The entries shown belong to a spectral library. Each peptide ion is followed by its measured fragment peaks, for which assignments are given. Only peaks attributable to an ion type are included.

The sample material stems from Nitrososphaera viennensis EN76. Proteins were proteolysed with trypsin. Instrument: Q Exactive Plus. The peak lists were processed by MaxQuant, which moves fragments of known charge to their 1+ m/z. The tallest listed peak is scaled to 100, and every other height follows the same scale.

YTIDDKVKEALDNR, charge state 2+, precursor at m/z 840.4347
x: 136.076 | int: 6.1 | annotation: immonium Y
x: 175.119 | int: 4.0 | annotation: y1
x: 237.123 | int: 6.8 | annotation: a2
x: 244.129 | int: 1.7 | annotation: int(DK)
x: 247.107 | int: 2.7 | annotation: b2-H2O
x: 265.118 | int: 11.6 | annotation: b2
x: 272.134 | int: 1.9 | annotation: y2-NH3
x: 289.162 | int: 52.5 | annotation: y2
x: 344.144 | int: 1.5 | annotation: int(IDD)
x: 359.157 | int: 2.5 | annotation: int(DDK)
x: 360.192 | int: 2.8 | annotation: b3-H2O
x: 404.189 | int: 1.9 | annotation: y3
x: 493.228 | int: 5.7 | annotation: b4
x: 517.279 | int: 1.5 | annotation: y4
x: 588.311 | int: 10.1 | annotation: y5
x: 608.257 | int: 2.3 | annotation: b5
x: 651.834 | int: 2.3 | annotation: y11^2
x: 708.374 | int: 2.5 | annotation: y12^2
x: 717.351 | int: 12.9 | annotation: y6
x: 736.350 | int: 1.5 | annotation: b6
x: 817.407 | int: 1.0 | annotation: b7-H2O
x: 835.418 | int: 9.3 | annotation: b7
x: 845.445 | int: 22.0 | annotation: y7
x: 944.521 | int: 16.5 | annotation: y8
x: 1072.606 | int: 10.2 | annotation: y9
x: 1187.638 | int: 6.1 | annotation: y10
x: 1302.664 | int: 6.6 | annotation: y11
x: 1391.704 | int: 12.5 | annotation: b12
x: 1516.798 | int: 6.6 | annotation: y13
x: 1679.861 | int: 100.0 | annotation: precursor
Estimated confidence: high, 99%

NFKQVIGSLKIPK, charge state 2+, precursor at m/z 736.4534
x: 120.081 | int: 14.7 | annotation: immonium F
x: 129.102 | int: 89.9 | annotation: y1-H2O
x: 130.087 | int: 3.5 | annotation: y1-NH3
x: 147.113 | int: 17.7 | annotation: y1
x: 226.155 | int: 16.4 | annotation: y2-H2O
x: 234.124 | int: 22.3 | annotation: a2
x: 244.165 | int: 100.0 | annotation: y2
x: 262.118 | int: 10.6 | annotation: b2
x: 276.170 | int: 3.7 | annotation: int(FK)
x: 357.249 | int: 6.9 | annotation: y3
x: 373.186 | int: 3.2 | annotation: b3-NH3
x: 390.215 | int: 5.9 | annotation: b3
x: 500.259 | int: 2.8 | annotation: b4-H2O
x: 501.242 | int: 3.1 | annotation: b4-NH3
x: 518.270 | int: 10.9 | annotation: b4
x: 605.894 | int: 3.0 | annotation: y11^2
x: 617.340 | int: 8.9 | annotation: b5
x: 730.420 | int: 2.8 | annotation: b6
x: 742.482 | int: 14.1 | annotation: y7
x: 855.564 | int: 14.1 | annotation: y8
x: 954.627 | int: 9.5 | annotation: y9
x: 987.558 | int: 6.4 | annotation: b9
x: 1065.667 | int: 2.9 | annotation: y10-NH3
x: 1082.685 | int: 11.8 | annotation: y10
x: 1115.642 | int: 8.6 | annotation: b10
x: 1228.741 | int: 18.2 | annotation: b11
x: 1471.892 | int: 12.0 | annotation: precursor
Estimated confidence: high, 99%